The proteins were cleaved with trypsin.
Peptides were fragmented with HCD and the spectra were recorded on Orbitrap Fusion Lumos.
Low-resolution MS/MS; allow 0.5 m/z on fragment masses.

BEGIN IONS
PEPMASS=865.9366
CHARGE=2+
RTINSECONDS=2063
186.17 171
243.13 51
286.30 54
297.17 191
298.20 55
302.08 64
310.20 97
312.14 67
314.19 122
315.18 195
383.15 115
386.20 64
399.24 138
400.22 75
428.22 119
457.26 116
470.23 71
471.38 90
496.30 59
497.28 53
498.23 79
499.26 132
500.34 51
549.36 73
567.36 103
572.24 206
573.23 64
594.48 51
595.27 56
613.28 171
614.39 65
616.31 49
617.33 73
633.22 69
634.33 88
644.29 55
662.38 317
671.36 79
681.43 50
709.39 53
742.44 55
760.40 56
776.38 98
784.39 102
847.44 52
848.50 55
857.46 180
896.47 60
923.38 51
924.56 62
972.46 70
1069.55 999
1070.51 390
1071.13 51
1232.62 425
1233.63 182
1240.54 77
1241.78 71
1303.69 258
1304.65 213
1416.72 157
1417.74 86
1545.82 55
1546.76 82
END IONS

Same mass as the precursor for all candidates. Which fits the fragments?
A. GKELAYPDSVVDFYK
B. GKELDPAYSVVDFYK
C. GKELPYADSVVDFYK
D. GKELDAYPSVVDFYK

A

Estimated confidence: 99%
Fragment annotation:
ion	m/z
y2	310.20
y3	457.26
y4	572.24
y5	671.36
y8	972.46
y9	1069.55
y10	1232.62
y11	1303.69
y12	1416.72
y13	1545.82
b2	186.17
b3	315.18
b4	428.22
b5	499.26
b6	662.38
b3-H2O	297.17
b6-H2O	644.29
b7-NH3	742.44
a5	471.38
a6	634.33
b5 iso1	500.34
y4 iso1	573.23
y9 iso1	1070.51
y10 iso1	1233.63
y11 iso1	1304.65
y12 iso1	1417.74